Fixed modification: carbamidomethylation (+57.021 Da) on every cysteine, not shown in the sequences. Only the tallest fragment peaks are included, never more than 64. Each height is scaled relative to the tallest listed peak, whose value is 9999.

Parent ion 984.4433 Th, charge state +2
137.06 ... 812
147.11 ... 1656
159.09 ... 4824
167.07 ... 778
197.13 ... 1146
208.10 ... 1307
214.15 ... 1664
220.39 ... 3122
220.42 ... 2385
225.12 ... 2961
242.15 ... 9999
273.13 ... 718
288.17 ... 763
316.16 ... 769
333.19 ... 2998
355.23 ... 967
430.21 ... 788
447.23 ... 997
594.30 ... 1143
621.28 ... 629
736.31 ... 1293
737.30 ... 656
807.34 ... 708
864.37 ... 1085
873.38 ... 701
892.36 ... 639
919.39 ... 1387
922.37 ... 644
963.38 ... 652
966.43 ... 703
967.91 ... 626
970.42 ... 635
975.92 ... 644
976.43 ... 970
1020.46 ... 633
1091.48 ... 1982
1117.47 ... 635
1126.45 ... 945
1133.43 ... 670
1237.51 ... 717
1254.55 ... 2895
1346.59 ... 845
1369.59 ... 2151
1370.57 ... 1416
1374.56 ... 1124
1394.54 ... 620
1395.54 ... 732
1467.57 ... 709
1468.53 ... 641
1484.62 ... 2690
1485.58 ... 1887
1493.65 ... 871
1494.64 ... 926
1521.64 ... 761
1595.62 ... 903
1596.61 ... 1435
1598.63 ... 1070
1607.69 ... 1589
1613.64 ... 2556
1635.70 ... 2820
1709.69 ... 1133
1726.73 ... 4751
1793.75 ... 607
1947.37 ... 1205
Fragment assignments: {"147.11": "y1", "159.09": "imm. W", "214.15": "a2", "225.12": "b2-NH3", "242.15": "b2", "316.16": "y2-NH3", "333.19": "y2", "355.23": "b3", "430.21": "y3-NH3", "447.23": "y3", "594.30": "y4", "807.34": "y12++", "873.38": "y6", "919.39": "y14-NH3++", "975.92": "precursor-NH3++", "976.43": "precursor-NH3++ isotope", "1020.46": "y7", "1091.48": "y8", "1237.51": "y9-NH3", "1254.55": "y9", "1346.59": "a11", "1369.59": "y10", "1374.56": "b11", "1467.57": "y11-NH3", "1484.62": "y11", "1493.65": "a12", "1521.64": "b12", "1595.62": "y12-H2O", "1596.61": "y12-NH3", "1607.69": "a13", "1613.64": "y12", "1635.70": "b13", "1709.69": "y13-NH3", "1726.73": "y13"}
Peptide: LQLEDDYAFQEFNWK and a sodium ion in place of a proton (+21.982 Da), position not fixed by the fragments (confidence 90%)
Measured neutral mass: 1966.872 Da

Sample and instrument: Digestion of the proteins employed trypsin. The measurements used Q Exactive HF as the mass spectrometer and HCD for fragmentation.